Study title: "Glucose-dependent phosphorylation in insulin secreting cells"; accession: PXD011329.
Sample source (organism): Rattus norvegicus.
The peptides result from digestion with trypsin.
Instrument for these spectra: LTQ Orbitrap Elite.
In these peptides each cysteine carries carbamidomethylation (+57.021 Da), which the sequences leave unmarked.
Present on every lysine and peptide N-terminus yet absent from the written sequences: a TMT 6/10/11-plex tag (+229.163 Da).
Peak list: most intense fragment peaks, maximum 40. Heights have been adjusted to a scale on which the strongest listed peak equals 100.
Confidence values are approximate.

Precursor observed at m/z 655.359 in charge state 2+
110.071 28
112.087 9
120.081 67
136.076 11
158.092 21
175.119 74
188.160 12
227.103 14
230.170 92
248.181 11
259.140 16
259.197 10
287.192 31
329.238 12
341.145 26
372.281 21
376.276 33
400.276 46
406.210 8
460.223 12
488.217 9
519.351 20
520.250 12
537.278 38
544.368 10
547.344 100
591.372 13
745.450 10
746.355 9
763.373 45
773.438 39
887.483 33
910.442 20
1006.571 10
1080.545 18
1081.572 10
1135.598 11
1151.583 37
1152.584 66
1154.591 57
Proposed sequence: GLFPENFTR [99%]
Modifications: only the fixed ones
Chemical formula: C58[13C]4H93N14[15N]O16
Calculated monoisotopic mass: 1308.7029 Da
Intensity explained: 68%
Bonds covered: 6 of 8
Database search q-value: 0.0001
From protein: Amphiphysin (Amph, O08838)
Location: 672-680
Taxon: Rattus norvegicus
Measured neutral mass: 1308.703 Da
Order not shown by the fragments: P4-E5, F7-T8
Matched peaks: {"b3": 547.34, "whole tag": 230.17, "y1": 175.12, "imm(F)": 120.08, "b2": 400.28, "y6": 763.37, "b5": 773.44, "y4": 537.28, "b6": 887.48, "b1": 287.19, "int PEN": 341.15, "y1-NH3": 158.09, "a2": 372.28, "y7": 910.44, "a3": 519.35, "y2-NH3": 259.14, "int PE": 227.10, "y4-NH3": 520.25, "b8": 1135.60, "a1": 259.20, "imm(R-NH3)": 112.09, "int FPEN": 488.22, "y3-NH3": 406.21}